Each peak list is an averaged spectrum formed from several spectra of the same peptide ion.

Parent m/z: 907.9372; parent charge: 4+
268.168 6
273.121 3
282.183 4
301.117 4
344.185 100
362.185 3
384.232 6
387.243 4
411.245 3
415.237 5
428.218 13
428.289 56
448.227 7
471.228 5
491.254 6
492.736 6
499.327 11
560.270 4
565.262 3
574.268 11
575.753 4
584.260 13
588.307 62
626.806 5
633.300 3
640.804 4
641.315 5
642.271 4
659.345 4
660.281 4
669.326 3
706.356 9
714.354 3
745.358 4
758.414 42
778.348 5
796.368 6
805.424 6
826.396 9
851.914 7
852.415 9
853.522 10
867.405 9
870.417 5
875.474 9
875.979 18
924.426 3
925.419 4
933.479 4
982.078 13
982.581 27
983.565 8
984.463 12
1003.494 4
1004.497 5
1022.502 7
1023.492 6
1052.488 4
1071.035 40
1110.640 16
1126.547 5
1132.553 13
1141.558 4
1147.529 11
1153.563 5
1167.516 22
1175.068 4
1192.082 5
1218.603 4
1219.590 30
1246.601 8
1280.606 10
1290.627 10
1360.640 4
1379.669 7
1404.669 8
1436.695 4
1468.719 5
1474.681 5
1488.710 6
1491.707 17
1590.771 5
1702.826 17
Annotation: 706.356 is y6; 805.424 is y7; 933.479 is y8; 1153.563 is y10; 1468.719 is y13; 1702.826 is y15; 851.914 is y15++; 1022.502 is y18++; 1071.035 is y19++; 714.354 is y19+++; 1192.082 is y21++; 1436.695 is y25++; 660.281 is b5; 870.417 is b7; 984.463 is b8; 492.736 is b8++; 1147.529 is b9; 574.268 is b9++; 1246.601 is b10; 1360.640 is b11; 1488.710 is b12; 633.300 is y11-NH3++; 1126.547 is y20-NH3++; 642.271 is b5-H2O; 852.415 is b7-H2O; 565.262 is b9-H2O++; 1003.494 is b17-H2O++; 1218.603 is a10; 448.227 is internal-GYQV
Hits:
  EQDRMPLNYVNQPPMIPHSVEGYQVTTNTNR [0.99]
Formula: C155H242N46O51S2
Matched intensity: 25%
Bonds covered: 15 of 30
Source protein: Periplasmic nitrate reductase, electron transfer subunit (napB, P0ABL3)
Protein positions: 52-82
Organism: Escherichia coli

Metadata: Organism of origin: Escherichia coli. Dissociation method: HCD.